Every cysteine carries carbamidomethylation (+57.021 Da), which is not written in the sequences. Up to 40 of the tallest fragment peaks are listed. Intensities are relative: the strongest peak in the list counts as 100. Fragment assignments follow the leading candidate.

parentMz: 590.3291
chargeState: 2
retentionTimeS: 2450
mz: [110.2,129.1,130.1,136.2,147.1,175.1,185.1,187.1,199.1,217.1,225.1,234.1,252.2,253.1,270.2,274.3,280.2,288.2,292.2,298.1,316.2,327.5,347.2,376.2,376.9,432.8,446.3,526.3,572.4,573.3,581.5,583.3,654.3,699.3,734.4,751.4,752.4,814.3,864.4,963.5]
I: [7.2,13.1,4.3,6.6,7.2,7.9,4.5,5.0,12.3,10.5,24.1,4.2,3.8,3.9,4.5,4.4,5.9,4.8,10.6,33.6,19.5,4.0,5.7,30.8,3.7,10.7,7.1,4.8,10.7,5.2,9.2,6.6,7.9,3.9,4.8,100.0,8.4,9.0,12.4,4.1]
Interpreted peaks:
175.1,y1
347.2,y3
446.3,y4
583.3,y5
292.2,y5 2+
654.3,y6
751.4,y7
376.2,y7 2+
864.4,y8
432.8,y8 2+
963.5,y9
217.1,b2
316.2,b3
526.3,b5
199.1,b2-H2O
298.1,b3-H2O
288.2,a3
581.5,precursor-H2O 2+
110.2,H immonium
752.4,y7 iso1
Proposed peptide: ESVLPAHVTAR (firm)
Modifications: none | Molecular formula: C51H86N16O16 | Calculated monoisotopic mass: 1178.6408 Da | Mass error: +2.4 ppm | Explained intensity: 70% | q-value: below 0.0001

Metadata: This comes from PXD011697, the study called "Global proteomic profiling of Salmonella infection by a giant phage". The sample analysed here came from Salmonella phage SPN3US. The proteins were cleaved with trypsin. MS instrument: Orbitrap Fusion Lumos. MS2 resolution: low (0.5 m/z tolerance).